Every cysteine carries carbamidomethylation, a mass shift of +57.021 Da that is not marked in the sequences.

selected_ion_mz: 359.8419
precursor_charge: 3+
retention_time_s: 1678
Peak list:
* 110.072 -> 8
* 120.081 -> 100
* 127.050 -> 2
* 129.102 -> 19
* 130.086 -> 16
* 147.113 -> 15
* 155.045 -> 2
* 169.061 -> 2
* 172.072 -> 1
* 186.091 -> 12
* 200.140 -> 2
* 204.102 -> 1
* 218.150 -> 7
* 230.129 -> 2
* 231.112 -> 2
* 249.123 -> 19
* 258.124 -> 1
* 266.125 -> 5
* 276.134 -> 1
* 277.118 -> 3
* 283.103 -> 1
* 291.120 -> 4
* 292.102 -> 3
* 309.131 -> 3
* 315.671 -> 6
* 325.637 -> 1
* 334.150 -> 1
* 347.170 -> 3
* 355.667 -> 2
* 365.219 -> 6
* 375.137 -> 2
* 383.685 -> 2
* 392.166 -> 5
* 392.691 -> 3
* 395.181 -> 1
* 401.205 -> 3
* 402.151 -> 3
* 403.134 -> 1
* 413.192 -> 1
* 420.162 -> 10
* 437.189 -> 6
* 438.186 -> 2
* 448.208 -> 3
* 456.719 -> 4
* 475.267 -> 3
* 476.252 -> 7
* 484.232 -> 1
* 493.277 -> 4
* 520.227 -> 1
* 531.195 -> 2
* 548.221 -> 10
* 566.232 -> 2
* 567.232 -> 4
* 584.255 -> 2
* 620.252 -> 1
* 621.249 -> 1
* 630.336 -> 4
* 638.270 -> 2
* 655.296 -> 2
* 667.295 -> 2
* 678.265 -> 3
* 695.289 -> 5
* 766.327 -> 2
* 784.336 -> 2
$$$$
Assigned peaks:
m/z 147.113: y1 +K
m/z 218.150: y2 +A
m/z 365.219: y3 +F
m/z 493.277: y4 +Q
m/z 630.336: y5 +H
m/z 315.671: y5++
m/z 401.205: y7++ +GN
m/z 277.118: b2 +FE
m/z 129.102: y1-H2O
m/z 130.086: y1-NH3
m/z 200.140: y2-H2O
m/z 475.267: y4-H2O
m/z 476.252: y4-NH3
m/z 392.691: y7-NH3++
m/z 456.719: y8-H2O++
m/z 567.232: b5-H2O
m/z 695.289: b6-H2O
m/z 249.123: a2
m/z 172.072: GN internal
m/z 266.125: HQ internal
m/z 276.134: QF internal
m/z 309.131: GNH internal
m/z 347.170: QFA internal
m/z 413.192: HQF internal
m/z 437.189: GNHQ internal
m/z 484.232: HQFA internal
m/z 110.072: H immonium
m/z 120.081: F immonium
Suggested sequence: FEGNHQFAK
Conf.: almost certain, 99%
Mods: none
Theoretical neutral mass: 1076.5039 Da
Precursor error: -0.1 ppm
Source protein: Ficolin-1 (FCN1, O00602)
Order not shown by the fragments: F1-E2, G3-N4

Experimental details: Sample: Homo sapiens. Fragmentation technique: HCD.